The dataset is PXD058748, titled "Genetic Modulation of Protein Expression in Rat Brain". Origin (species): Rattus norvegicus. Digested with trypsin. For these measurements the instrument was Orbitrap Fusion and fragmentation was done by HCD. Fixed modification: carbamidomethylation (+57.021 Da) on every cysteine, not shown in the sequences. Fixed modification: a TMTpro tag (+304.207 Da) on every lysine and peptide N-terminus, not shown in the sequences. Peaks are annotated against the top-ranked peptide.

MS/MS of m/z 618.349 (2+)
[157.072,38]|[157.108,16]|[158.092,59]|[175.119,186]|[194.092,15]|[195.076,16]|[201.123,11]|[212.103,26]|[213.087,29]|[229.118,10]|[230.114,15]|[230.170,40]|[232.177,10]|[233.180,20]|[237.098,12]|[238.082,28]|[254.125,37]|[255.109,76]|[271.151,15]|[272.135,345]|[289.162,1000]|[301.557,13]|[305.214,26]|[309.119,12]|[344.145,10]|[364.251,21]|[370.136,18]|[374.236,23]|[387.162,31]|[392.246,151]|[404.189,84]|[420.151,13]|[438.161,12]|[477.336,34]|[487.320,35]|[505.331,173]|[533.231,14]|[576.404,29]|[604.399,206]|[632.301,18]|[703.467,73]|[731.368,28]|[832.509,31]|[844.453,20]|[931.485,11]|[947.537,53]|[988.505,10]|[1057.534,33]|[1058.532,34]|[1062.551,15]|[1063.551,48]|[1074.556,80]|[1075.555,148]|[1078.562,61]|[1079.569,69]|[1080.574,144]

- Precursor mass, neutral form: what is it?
  1234.683 Da. Working: subtract the proton mass 1.00728 from the m/z, then multiply by 2.

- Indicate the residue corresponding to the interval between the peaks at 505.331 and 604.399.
  Spacing 99.068 -> valine (V), residue mass 99.068.

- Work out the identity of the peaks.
  y1 = 175.119 | y2 = 289.162 | y3 = 404.189 | y4 = 533.231 | y5 = 632.301 | y6 = 731.368 | y7 = 844.453 | b1 = 392.246 | b2 = 505.331 | b3 = 604.399 | b4 = 703.467 | b5 = 832.509 | b6 = 947.537 | y1-H2O = 157.108 | y1-NH3 = 158.092 | y2-H2O = 271.151 | y2-NH3 = 272.135 | y3-NH3 = 387.162 | b2-H2O = 487.320 | a1 = 364.251 | a2 = 477.336 | a3 = 576.404 | int VE-CO = 201.123 | int VE = 229.118 | int VED = 344.145 | intact tag = 305.214

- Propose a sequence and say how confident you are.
  SIVVEDNR
Posterior probability: 0.99